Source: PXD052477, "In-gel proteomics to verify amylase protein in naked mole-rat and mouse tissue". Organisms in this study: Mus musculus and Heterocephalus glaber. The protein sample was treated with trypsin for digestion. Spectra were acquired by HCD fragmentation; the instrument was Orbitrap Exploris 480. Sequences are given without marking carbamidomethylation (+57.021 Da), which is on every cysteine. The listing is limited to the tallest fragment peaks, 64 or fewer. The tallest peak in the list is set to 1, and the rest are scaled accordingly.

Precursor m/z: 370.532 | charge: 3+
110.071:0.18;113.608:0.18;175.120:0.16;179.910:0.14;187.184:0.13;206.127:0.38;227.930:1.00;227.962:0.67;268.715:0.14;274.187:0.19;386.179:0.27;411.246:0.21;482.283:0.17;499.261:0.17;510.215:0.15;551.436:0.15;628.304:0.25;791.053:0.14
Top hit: NRDLEAHVR (confidence 99%)
Modifications: none | Calculated mass: 1108.5738 Da | Stretches of unproven order: N1-D3
What each peak is:
110.07 imm H
175.12 y(1)
206.13 y(3)^2
274.19 y(2)
386.18 b(3)
411.25 y(3)
482.28 y(4)
499.26 b(4)
628.30 b(5)